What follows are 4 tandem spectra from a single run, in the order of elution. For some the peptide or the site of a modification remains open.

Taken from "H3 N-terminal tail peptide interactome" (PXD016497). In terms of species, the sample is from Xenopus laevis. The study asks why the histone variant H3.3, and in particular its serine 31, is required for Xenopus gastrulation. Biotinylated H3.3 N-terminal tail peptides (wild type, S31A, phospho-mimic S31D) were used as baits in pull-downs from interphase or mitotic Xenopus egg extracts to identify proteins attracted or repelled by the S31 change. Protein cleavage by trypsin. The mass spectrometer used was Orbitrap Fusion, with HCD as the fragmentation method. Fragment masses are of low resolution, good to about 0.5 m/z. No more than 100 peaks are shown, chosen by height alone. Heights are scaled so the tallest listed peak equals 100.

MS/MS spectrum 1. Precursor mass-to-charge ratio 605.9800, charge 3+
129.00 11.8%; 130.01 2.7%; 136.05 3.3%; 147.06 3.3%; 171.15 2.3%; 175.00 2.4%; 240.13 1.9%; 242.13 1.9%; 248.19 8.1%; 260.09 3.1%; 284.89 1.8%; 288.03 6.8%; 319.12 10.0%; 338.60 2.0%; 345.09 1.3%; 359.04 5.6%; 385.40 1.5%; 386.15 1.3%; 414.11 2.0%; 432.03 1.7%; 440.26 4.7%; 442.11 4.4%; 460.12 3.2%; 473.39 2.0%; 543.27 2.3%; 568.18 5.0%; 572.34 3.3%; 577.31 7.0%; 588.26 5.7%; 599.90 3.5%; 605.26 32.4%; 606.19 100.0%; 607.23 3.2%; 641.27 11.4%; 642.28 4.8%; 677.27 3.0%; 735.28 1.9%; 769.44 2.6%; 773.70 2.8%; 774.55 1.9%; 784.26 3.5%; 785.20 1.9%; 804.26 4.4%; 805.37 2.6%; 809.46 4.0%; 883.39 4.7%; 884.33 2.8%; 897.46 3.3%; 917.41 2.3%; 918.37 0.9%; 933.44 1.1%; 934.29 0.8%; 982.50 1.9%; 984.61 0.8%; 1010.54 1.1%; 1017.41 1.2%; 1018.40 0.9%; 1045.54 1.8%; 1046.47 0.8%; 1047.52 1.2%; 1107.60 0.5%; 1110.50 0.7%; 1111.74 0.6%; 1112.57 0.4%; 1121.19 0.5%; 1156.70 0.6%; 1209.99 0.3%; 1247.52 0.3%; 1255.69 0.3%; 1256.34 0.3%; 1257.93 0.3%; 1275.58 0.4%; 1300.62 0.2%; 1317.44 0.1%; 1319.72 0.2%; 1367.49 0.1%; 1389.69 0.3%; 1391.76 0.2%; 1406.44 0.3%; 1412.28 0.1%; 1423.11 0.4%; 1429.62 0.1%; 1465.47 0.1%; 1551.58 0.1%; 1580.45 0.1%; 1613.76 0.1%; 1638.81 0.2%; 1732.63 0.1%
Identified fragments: 175.00 [y1 +R], 440.26 [y4 +PAP], 568.18 [y5 +K], 284.89 [y5++], 784.26 [y7 +TD], 883.39 [y8 +V], 442.11 [y8++], 982.50 [y9 +V], 1110.50 [y10 +Q], 773.70 [y14++], 809.46 [y15++ +A], 572.34 [y16+++ +P], 543.27 [b6], 933.44 [b9 +YQV], 1255.69 [y11-H2O], 242.13 [a3], 599.90 [parent-H2O+++], 136.05 [immonium Y], 785.20 [y7 isotope], 884.33 [y8 isotope], 934.29 [b9 isotope]
Call: TPASADYQVVTDKPAPR
Assignment confidence: very strong, 99%

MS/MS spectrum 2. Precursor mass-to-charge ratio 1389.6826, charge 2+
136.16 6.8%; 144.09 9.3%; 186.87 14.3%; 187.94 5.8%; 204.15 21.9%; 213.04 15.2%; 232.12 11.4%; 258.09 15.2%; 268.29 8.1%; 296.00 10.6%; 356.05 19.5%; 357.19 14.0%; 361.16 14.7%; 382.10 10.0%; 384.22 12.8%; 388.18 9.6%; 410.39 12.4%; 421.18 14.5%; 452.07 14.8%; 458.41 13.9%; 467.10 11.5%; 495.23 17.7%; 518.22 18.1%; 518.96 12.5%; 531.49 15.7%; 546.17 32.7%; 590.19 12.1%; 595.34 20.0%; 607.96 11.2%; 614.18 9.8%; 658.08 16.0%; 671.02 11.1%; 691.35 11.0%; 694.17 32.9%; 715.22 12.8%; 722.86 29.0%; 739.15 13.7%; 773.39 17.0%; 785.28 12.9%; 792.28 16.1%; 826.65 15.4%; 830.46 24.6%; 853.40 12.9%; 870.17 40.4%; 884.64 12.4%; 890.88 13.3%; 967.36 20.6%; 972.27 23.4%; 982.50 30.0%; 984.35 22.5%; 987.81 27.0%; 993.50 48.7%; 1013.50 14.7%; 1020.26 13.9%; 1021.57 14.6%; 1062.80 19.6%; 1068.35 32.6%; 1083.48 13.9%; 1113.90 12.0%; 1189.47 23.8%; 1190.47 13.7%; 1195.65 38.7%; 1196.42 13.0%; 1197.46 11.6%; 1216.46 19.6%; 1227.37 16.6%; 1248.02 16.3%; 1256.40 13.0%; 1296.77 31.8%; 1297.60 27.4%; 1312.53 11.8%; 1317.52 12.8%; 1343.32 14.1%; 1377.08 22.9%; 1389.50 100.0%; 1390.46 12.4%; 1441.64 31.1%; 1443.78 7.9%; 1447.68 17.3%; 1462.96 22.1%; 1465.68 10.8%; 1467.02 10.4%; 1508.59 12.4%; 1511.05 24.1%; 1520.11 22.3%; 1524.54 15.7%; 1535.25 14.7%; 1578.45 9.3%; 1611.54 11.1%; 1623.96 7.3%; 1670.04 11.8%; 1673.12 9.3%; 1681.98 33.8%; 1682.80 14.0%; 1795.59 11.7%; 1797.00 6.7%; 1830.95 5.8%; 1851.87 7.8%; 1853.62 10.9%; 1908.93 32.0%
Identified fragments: 232.12 [y2 +GR], 546.17 [y5 +SVQ], 773.39 [y7 +NL], 830.46 [y8 +G], 993.50 [y9 +Y], 1195.65 [y11 +SD], 1681.98 [y16], 1851.87 [y18 +GL], 1908.93 [y19 +G], 1189.47 [y23++], 186.87 [b2 +SV], 870.17 [b8], 984.35 [b10 +GG], 384.22 [b4-H2O], 739.15 [b7-H2O], 853.40 [b8-NH3], 967.36 [b10-NH3], 1465.68 [b15-NH3], 1296.77 [y12 or y25++], 136.16 [immonium Y], 1682.80 [y16 isotope]
Call: SVTNPEELGGLASQVTSDYGNLSVQGR
Assignment confidence: very strong, 99%

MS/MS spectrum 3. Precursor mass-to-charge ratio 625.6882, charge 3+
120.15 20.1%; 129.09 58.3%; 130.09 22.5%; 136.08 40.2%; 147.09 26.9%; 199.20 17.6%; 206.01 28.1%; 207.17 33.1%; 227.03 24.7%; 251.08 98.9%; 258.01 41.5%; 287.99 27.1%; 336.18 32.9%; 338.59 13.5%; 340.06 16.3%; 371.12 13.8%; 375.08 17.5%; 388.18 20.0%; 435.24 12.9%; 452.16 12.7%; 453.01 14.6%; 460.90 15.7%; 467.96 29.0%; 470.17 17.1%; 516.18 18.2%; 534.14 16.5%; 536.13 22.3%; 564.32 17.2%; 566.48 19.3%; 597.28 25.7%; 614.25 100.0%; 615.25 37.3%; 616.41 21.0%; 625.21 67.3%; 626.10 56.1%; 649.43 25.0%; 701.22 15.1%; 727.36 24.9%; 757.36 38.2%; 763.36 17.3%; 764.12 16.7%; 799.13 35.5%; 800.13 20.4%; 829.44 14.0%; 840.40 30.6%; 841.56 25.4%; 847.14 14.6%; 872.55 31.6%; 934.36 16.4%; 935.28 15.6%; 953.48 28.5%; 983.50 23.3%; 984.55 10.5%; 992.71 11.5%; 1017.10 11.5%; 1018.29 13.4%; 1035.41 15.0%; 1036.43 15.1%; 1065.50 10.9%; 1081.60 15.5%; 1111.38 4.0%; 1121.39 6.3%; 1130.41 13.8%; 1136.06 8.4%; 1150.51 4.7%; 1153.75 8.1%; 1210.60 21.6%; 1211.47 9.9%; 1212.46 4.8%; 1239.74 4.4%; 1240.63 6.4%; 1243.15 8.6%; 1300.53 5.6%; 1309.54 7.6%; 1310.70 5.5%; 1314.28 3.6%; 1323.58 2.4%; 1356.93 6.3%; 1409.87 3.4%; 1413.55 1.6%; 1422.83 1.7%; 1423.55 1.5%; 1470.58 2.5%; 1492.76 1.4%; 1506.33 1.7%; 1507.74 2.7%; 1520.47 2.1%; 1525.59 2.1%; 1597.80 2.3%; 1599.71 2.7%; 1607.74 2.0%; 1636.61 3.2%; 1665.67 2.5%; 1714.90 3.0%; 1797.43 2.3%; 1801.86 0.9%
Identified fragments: 147.09 [y1 +K], 388.18 [y3 +IQ], 614.25 [y5 +PE], 727.36 [y6 +I], 840.40 [y7 +I], 953.48 [y8 +I], 1081.60 [y9 +K], 1210.60 [y10 +E], 470.17 [y12+++ +VV], 799.13 [y14++ +GM], 872.55 [y15++ +F], 336.18 [b3 +MFG], 1035.41 [b9], 129.09 [y1-H2O], 371.12 [y3-NH3], 251.08 [a2], 120.15 [immonium F], 615.25 [y5 isotope], 1211.47 [y10 isotope]
Call: MFGMVVEKIIIPEIQK
Assignment confidence: very strong, 99%

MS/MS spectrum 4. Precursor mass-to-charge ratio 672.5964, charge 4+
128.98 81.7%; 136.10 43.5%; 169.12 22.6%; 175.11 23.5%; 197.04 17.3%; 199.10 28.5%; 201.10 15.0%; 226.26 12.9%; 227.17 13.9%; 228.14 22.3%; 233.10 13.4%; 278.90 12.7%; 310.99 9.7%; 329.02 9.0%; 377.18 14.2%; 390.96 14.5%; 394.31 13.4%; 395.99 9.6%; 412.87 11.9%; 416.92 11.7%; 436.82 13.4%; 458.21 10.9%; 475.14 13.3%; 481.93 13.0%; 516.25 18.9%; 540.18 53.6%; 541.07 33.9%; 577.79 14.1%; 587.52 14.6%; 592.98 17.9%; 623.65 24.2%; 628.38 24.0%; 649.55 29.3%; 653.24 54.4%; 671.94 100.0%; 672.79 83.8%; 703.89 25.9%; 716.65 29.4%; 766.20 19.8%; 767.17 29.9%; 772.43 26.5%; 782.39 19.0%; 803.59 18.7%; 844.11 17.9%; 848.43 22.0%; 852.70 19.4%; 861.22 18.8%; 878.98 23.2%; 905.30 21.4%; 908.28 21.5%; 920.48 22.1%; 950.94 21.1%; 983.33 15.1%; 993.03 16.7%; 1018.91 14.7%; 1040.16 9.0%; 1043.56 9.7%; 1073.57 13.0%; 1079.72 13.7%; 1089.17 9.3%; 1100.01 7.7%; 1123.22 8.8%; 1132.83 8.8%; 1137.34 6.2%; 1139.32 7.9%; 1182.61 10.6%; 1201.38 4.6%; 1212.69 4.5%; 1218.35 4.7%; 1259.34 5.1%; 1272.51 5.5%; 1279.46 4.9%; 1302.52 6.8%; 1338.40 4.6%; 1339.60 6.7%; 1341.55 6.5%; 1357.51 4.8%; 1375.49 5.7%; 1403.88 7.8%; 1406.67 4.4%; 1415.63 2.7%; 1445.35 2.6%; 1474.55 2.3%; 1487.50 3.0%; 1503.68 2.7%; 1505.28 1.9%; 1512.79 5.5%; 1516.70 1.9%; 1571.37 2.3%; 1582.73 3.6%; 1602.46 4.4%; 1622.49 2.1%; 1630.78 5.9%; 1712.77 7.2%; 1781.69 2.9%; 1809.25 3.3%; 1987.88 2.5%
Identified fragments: 175.11 [y1 +R], 377.18 [y3 +MA], 540.18 [y4 +Y], 653.24 [y5 +L], 1503.68 [y13], 228.14 [b2 +KV], 199.10 [b4++ +PA], 592.98 [b11++], 852.70 [b16++], 716.65 [b20+++], 649.55 [b12-H2O++], 878.98 [b17-H2O++], 1212.69 [b22-H2O++], 1043.56 [a10], 136.10 [immonium Y]
Call: KVPALKDGDFLMAESTAM[Oxidation]LLYMAR
Assignment confidence: weak, 60%
Runners-up: KVPALKDGDFLM[Oxidation]AESTAMLLYMAR - very weak, 30%
Same sequence; the site is what is uncertain.